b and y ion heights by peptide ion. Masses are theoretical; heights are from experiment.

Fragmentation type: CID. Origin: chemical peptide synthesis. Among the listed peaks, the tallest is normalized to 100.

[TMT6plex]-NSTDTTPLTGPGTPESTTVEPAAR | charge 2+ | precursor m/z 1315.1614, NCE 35
1) Mz 414.246 Int 23 "y4"
2) Mz 431.245 Int 4 "b2"
3) Mz 532.293 Int 5 "b3"
4) Mz 543.289 Int 8 "y5"
5) Mz 629.817 Int 6 "y12^2+"
6) Mz 642.357 Int 3 "y6"
7) Mz 647.320 Int 91 "b4"
8) Mz 743.405 Int 6 "y7"
9) Mz 748.367 Int 26 "b5"
10) Mz 844.452 Int 4 "y8"
11) Mz 849.415 Int 68 "b6"
12) Mz 890.957 Int 1 "y18^2+"
13) Mz 931.484 Int 32 "y9"
14) Mz 946.468 Int 3 "b7"
15) Mz 1059.552 Int 26 "b8"
16) Mz 1060.527 Int 10 "y10"
17) Mz 1143.558 Int 10 "y23^2+"
18) Mz 1157.580 Int 75 "y11"
19) Mz 1160.600 Int 26 "b9"
20) Mz 1217.621 Int 26 "b10"
21) Mz 1258.627 Int 10 "y12"
22) Mz 1371.695 Int 5 "b12"
23) Mz 1412.702 Int 44 "y14"
24) Mz 1469.723 Int 69 "y15"
25) Mz 1472.743 Int 25 "b13"
26) Mz 1570.771 Int 34 "y16"
27) Mz 1683.855 Int 3 "y17"
28) Mz 1698.838 Int 9 "b15"
29) Mz 1780.908 Int 100 "y18"
30) Mz 1785.870 Int 2 "b16"
31) Mz 1881.955 Int 10 "y19"
32) Mz 1886.918 Int 1 "b17"
33) Mz 1983.003 Int 41 "y20"
34) Mz 1987.966 Int 2 "b18"

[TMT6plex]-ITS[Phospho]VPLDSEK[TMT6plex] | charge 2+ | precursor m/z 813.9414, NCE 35
1) Mz 343.254 Int 15 "b1"
2) Mz 376.276 Int 31 "y1"
3) Mz 444.302 Int 8 "b2"
4) Mz 459.261 Int 1 "y6^2+"
5) Mz 505.318 Int 7 "y2"
6) Mz 508.795 Int 1 "y7^2+"
7) Mz 592.350 Int 65 "y3"
8) Mz 611.300 Int 5 "b3"
9) Mz 642.818 Int 7 "y9^2+"
10) Mz 707.377 Int 9 "y4"
11) Mz 710.369 Int 15 "b4"
12) Mz 807.422 Int 3 "b5"
13) Mz 820.461 Int 2 "y5"
14) Mz 917.514 Int 100 "y6"
15) Mz 920.506 Int 4 "b6"
16) Mz 1016.583 Int 34 "y7"
17) Mz 1035.532 Int 27 "b7"
18) Mz 1122.565 Int 3 "b8"
19) Mz 1183.581 Int 4 "y8"
20) Mz 1251.607 Int 8 "b9"
21) Mz 1284.629 Int 7 "y9"

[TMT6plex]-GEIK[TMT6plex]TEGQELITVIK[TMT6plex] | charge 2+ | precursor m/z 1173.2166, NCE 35
1) Mz 376.276 Int 51 "y1"
2) Mz 416.234 Int 16 "b2"
3) Mz 489.360 Int 59 "y2"
4) Mz 529.318 Int 12 "b3"
5) Mz 587.348 Int 6 "b7^2+"
6) Mz 588.428 Int 35 "y3"
7) Mz 651.377 Int 18 "b8^2+"
8) Mz 679.908 Int 2 "y10^2+"
9) Mz 689.476 Int 80 "y4"
10) Mz 715.898 Int 88 "b9^2+"
11) Mz 730.432 Int 2 "y11^2+"
12) Mz 772.440 Int 100 "b10^2+"
13) Mz 802.560 Int 29 "y5"
14) Mz 828.982 Int 94 "b11^2+"
15) Mz 879.506 Int 55 "b12^2+"
16) Mz 886.576 Int 59 "b4"
17) Mz 909.061 Int 24 "y12^2+"
18) Mz 915.644 Int 39 "y6"
19) Mz 929.040 Int 24 "b13^2+"
20) Mz 965.603 Int 61 "y13^2+"
21) Mz 985.582 Int 22 "b14^2+"
22) Mz 987.624 Int 24 "b5"
23) Mz 1030.124 Int 16 "y14^2+"
24) Mz 1044.687 Int 25 "y7"
25) Mz 1116.667 Int 84 "b6"
26) Mz 1229.767 Int 69 "y9"
27) Mz 1301.747 Int 33 "b8"
28) Mz 1358.809 Int 27 "y10"
29) Mz 1430.789 Int 53 "b9"
30) Mz 1459.857 Int 41 "y11"
31) Mz 1543.873 Int 61 "b10"
32) Mz 1656.957 Int 69 "b11"
33) Mz 1758.005 Int 24 "b12"
34) Mz 1817.115 Int 14 "y12"
35) Mz 1857.073 Int 25 "b13"
36) Mz 1930.199 Int 6 "y13"
37) Mz 1970.157 Int 47 "b14"

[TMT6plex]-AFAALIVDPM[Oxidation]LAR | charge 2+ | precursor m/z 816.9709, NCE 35
1) Mz 301.207 Int 2 "b1"
2) Mz 359.240 Int 1 "y3"
3) Mz 448.276 Int 3 "b2"
4) Mz 519.313 Int 7 "b3"
5) Mz 522.299 Int 1 "y9^2+"
6) Mz 590.350 Int 14 "b4"
7) Mz 603.328 Int 71 "y5"
8) Mz 703.434 Int 39 "b5"
9) Mz 718.355 Int 3 "y6"
10) Mz 915.586 Int 10 "b7"
11) Mz 930.508 Int 5 "y8"
12) Mz 1030.613 Int 100 "b8"
13) Mz 1043.592 Int 4 "y9"
14) Mz 1114.629 Int 2 "y10"
15) Mz 1185.666 Int 2 "y11"
16) Mz 1332.734 Int 3 "y12"

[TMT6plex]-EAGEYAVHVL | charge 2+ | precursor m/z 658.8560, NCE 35
1) Mz 368.229 Int 5 "y3"
2) Mz 543.775 Int 100 "b8^2+"
3) Mz 593.309 Int 64 "b9^2+"
4) Mz 616.314 Int 3 "b4"
5) Mz 779.377 Int 2 "b5"
6) Mz 850.414 Int 8 "b6"
7) Mz 949.483 Int 33 "b7"

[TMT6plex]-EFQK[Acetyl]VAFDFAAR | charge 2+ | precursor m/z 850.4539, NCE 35
1) Mz 317.193 Int 2 "y3"
2) Mz 359.213 Int 22 "b1"
3) Mz 464.262 Int 100 "y4"
4) Mz 487.779 Int 7 "b6^2+"
5) Mz 506.281 Int 14 "b2"
6) Mz 561.313 Int 2 "b7^2+"
7) Mz 579.289 Int 9 "y5"
8) Mz 618.827 Int 1 "b8^2+"
9) Mz 634.340 Int 20 "b3"
10) Mz 726.357 Int 12 "y6"
11) Mz 727.880 Int 4 "b10^2+"
12) Mz 797.394 Int 37 "y7"
13) Mz 804.445 Int 50 "b4"
14) Mz 896.462 Int 28 "y8"
15) Mz 903.514 Int 50 "b5"
16) Mz 974.551 Int 32 "b6"
17) Mz 1066.568 Int 22 "y9"
18) Mz 1121.619 Int 14 "b7"
19) Mz 1194.627 Int 14 "y10"
20) Mz 1236.646 Int 97 "b8"
21) Mz 1341.695 Int 31 "y11"
22) Mz 1383.715 Int 6 "b9"
23) Mz 1454.752 Int 8 "b10"
24) Mz 1525.789 Int 9 "b11"

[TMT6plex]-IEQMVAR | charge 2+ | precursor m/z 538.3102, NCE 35
1) Mz 175.119 Int 33 "y1"
2) Mz 246.156 Int 4 "y2"
3) Mz 343.254 Int 29 "b1"
4) Mz 345.224 Int 7 "y3"
5) Mz 367.187 Int 1 "y6^2+"
6) Mz 472.297 Int 66 "b2"
7) Mz 476.265 Int 10 "y4"
8) Mz 600.355 Int 56 "b3"
9) Mz 604.324 Int 58 "y5"
10) Mz 731.396 Int 100 "b4"
11) Mz 733.366 Int 73 "y6"
12) Mz 830.464 Int 86 "b5"
13) Mz 901.501 Int 82 "b6"

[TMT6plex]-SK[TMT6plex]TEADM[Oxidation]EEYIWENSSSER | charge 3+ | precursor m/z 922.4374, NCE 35
1) Mz 452.779 Int 19 "b4^2+"
2) Mz 478.226 Int 4 "y4"
3) Mz 488.297 Int 8 "b5^2+"
4) Mz 545.811 Int 85 "b6^2+"
5) Mz 565.258 Int 8 "y5"
6) Mz 619.329 Int 8 "b7^2+"
7) Mz 679.301 Int 31 "y6"
8) Mz 683.850 Int 15 "b8^2+"
9) Mz 748.371 Int 54 "b9^2+"
10) Mz 808.343 Int 35 "y7"
11) Mz 829.903 Int 54 "b10^2+"
12) Mz 886.445 Int 38 "b11^2+"
13) Mz 895.862 Int 62 "y14^2+"
14) Mz 904.550 Int 8 "b4"
15) Mz 979.484 Int 12 "b12^2+"
16) Mz 994.422 Int 100 "y8"
17) Mz 995.902 Int 38 "y16^2+"
18) Mz 1044.006 Int 19 "b13^2+"
19) Mz 1090.615 Int 12 "b6"
20) Mz 1101.027 Int 4 "b14^2+"
21) Mz 1107.506 Int 35 "y9"
22) Mz 1144.543 Int 4 "b15^2+"
23) Mz 1270.570 Int 23 "y10"
24) Mz 1296.097 Int 12 "b18^2+"
25) Mz 1399.612 Int 8 "y11"
26) Mz 1675.690 Int 8 "y13"

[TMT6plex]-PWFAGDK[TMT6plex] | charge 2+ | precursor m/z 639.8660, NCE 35
1) Mz 376.276 Int 100 "y1"
2) Mz 383.718 Int 2 "y5^2+"
3) Mz 491.303 Int 5 "y2"
4) Mz 513.302 Int 25 "b2"
5) Mz 548.324 Int 31 "y3"
6) Mz 619.361 Int 47 "y4"
7) Mz 660.371 Int 27 "b3"
8) Mz 731.408 Int 23 "b4"
9) Mz 766.430 Int 27 "y5"
10) Mz 788.429 Int 5 "b5"
11) Mz 903.456 Int 92 "b6"
12) Mz 952.509 Int 10 "y6"

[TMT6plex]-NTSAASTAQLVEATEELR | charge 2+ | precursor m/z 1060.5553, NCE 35
1) Mz 344.213 Int 29 "b1"
2) Mz 417.246 Int 28 "y3"
3) Mz 445.261 Int 29 "b2"
4) Mz 530.288 Int 1 "y9^2+"
5) Mz 532.293 Int 54 "b3"
6) Mz 546.288 Int 12 "y4"
7) Mz 594.317 Int 6 "y10^2+"
8) Mz 603.330 Int 64 "b4"
9) Mz 629.836 Int 9 "y11^2+"
10) Mz 647.336 Int 27 "y5"
11) Mz 674.367 Int 55 "b5"
12) Mz 718.373 Int 100 "y6"
13) Mz 723.875 Int 2 "y13^2+"
14) Mz 759.394 Int 4 "y14^2+"
15) Mz 761.399 Int 42 "b6"
16) Mz 794.912 Int 1 "y15^2+"
17) Mz 847.416 Int 75 "y7"
18) Mz 862.447 Int 24 "b7"
19) Mz 933.484 Int 38 "b8"
20) Mz 946.484 Int 49 "y8"
21) Mz 1061.542 Int 7 "b9"
22) Mz 1174.627 Int 61 "b10"
23) Mz 1187.627 Int 31 "y10"
24) Mz 1258.664 Int 52 "y11"
25) Mz 1273.695 Int 65 "b11"
26) Mz 1359.711 Int 44 "y12"
27) Mz 1402.738 Int 47 "b12"
28) Mz 1446.743 Int 79 "y13"
29) Mz 1473.775 Int 13 "b13"
30) Mz 1517.781 Int 56 "y14"
31) Mz 1574.822 Int 3 "b14"
32) Mz 1588.818 Int 25 "y15"
33) Mz 1675.850 Int 28 "y16"
34) Mz 1703.865 Int 8 "b15"
35) Mz 1776.897 Int 24 "y17"
36) Mz 1832.907 Int 13 "b16"
37) Mz 1945.992 Int 11 "b17"

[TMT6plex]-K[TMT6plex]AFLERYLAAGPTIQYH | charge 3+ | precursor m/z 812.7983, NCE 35
1) Mz 319.140 Int 5 "y2"
2) Mz 329.736 Int 2 "b2^2+"
3) Mz 447.199 Int 2 "y3"
4) Mz 524.334 Int 1 "b5^2+"
5) Mz 560.283 Int 2 "y4"
6) Mz 587.428 Int 3 "b1"
7) Mz 602.384 Int 2 "b6^2+"
8) Mz 617.317 Int 2 "y11^2+"
9) Mz 658.465 Int 7 "b2"
10) Mz 661.330 Int 2 "y5"
11) Mz 683.916 Int 3 "b7^2+"
12) Mz 695.367 Int 5 "y12^2+"
13) Mz 740.458 Int 8 "b8^2+"
14) Mz 758.383 Int 3 "y6"
15) Mz 759.889 Int 4 "y13^2+"
16) Mz 775.977 Int 15 "b9^2+"
17) Mz 840.006 Int 10 "b11^2+"
18) Mz 886.442 Int 3 "y8"
19) Mz 888.532 Int 1 "b12^2+"
20) Mz 918.618 Int 2 "b4"
21) Mz 925.483 Int 3 "y16^2+"
22) Mz 939.056 Int 23 "b13^2+"
23) Mz 957.479 Int 3 "y9"
24) Mz 995.598 Int 33 "b14^2+"
25) Mz 1047.660 Int 4 "b5"
26) Mz 1059.627 Int 100 "b15^2+"
27) Mz 1070.563 Int 2 "y10"
28) Mz 1141.159 Int 86 "b16^2+"
29) Mz 1233.626 Int 1 "y11"

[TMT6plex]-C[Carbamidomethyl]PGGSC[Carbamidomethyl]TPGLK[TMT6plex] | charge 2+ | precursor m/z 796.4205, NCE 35
1) Mz 376.276 Int 21 "y1"
2) Mz 390.201 Int 50 "b1"
3) Mz 487.254 Int 3 "b2"
4) Mz 489.360 Int 5 "y2"
5) Mz 524.787 Int 2 "y8^2+"
6) Mz 544.275 Int 4 "b3"
7) Mz 546.381 Int 4 "y3"
8) Mz 601.297 Int 24 "b4"
9) Mz 643.434 Int 71 "y4"
10) Mz 688.329 Int 6 "b5"
11) Mz 744.482 Int 14 "y5"
12) Mz 848.359 Int 10 "b6"
13) Mz 904.512 Int 8 "y6"
14) Mz 949.407 Int 30 "b7"
15) Mz 991.544 Int 5 "y7"
16) Mz 1046.460 Int 2 "b8"
17) Mz 1048.566 Int 7 "y8"
18) Mz 1103.481 Int 5 "b9"
19) Mz 1105.587 Int 5 "y9"
20) Mz 1202.640 Int 100 "y10"
21) Mz 1216.565 Int 16 "b10"

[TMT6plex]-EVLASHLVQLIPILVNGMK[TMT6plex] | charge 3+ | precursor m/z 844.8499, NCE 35
1) Mz 376.276 Int 9 "y1"
2) Mz 433.750 Int 3 "b6^2+"
3) Mz 490.292 Int 4 "b7^2+"
4) Mz 507.316 Int 3 "y2"
5) Mz 539.827 Int 11 "b8^2+"
6) Mz 550.839 Int 14 "y8^2+"
7) Mz 564.338 Int 9 "y3"
8) Mz 571.365 Int 1 "b3"
9) Mz 603.856 Int 30 "b9^2+"
10) Mz 607.381 Int 1 "y9^2+"
11) Mz 642.402 Int 1 "b4"
12) Mz 660.398 Int 82 "b10^2+"
13) Mz 663.923 Int 1 "y10^2+"
14) Mz 678.381 Int 12 "y4"
15) Mz 716.940 Int 97 "b11^2+"
16) Mz 727.952 Int 1 "y11^2+"
17) Mz 729.434 Int 2 "b5"
18) Mz 765.466 Int 4 "b12^2+"
19) Mz 777.449 Int 12 "y5"
20) Mz 822.008 Int 11 "b13^2+"
21) Mz 866.493 Int 2 "b6"
22) Mz 878.550 Int 10 "b14^2+"
23) Mz 890.533 Int 6 "y6"
24) Mz 928.085 Int 12 "b15^2+"
25) Mz 979.577 Int 2 "b7"
26) Mz 985.106 Int 12 "b16^2+"
27) Mz 1003.617 Int 2 "y7"
28) Mz 1013.617 Int 7 "b17^2+"
29) Mz 1078.646 Int 10 "b8"
30) Mz 1100.670 Int 100 "y8"
31) Mz 1213.754 Int 7 "y9"
32) Mz 1319.788 Int 1 "b10"
33) Mz 1326.838 Int 2 "y10"
34) Mz 1432.873 Int 11 "b11"
35) Mz 1454.897 Int 1 "y11"